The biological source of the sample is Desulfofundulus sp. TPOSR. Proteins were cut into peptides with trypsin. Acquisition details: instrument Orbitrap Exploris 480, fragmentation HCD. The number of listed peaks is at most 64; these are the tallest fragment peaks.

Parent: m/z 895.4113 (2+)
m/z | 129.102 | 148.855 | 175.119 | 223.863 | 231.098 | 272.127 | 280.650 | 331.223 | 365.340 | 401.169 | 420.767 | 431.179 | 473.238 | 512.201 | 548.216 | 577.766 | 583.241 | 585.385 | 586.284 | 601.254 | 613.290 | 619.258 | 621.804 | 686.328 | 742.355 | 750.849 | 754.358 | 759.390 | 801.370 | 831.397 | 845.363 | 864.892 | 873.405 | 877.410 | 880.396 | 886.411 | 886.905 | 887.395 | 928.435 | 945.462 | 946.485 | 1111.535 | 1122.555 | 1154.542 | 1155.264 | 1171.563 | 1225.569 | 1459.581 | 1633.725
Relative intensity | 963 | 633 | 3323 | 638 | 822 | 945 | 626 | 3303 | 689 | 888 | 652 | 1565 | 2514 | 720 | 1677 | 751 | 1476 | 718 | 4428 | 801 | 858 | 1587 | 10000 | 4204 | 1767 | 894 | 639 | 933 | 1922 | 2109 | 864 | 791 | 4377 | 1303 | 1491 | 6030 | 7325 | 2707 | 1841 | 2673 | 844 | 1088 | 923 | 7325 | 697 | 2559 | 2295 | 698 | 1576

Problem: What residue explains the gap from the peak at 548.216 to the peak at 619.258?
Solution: The step is 71.042; alanine (A) has residue mass 71.037 and matches it.

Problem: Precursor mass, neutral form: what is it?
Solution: Result 1788.808 Da; calc: (m/z − 1.00728) × 2.

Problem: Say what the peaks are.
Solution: y1 +R = 175.119, y2 +R = 331.223, y6 = 759.390, y7 +W = 945.462, y7++ = 473.238, y9 +PE = 1171.563, y9++ = 586.284, y10++ +A = 621.804, y11++ +E = 686.328, y12++ +E = 750.849, y13++ +T = 801.370, b5 = 548.216, b6 +A = 619.258, b8 +PE = 845.363, b13 = 1459.581, y6-NH3 = 742.355, y7-NH3 = 928.435, y9-NH3 = 1154.542, y9-NH3++ = 577.766, y10-NH3 = 1225.569, y10-NH3++ = 613.290, b3-H2O = 272.127, b4-H2O = 401.169, b6-H2O = 601.254, parent-H2O++ = 886.411, parent-NH3++ = 886.905, internal-TE = 231.098, internal-TEEA = 431.179

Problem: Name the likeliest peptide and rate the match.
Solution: STTEEAPEWGNQERR
Match probability: 0.99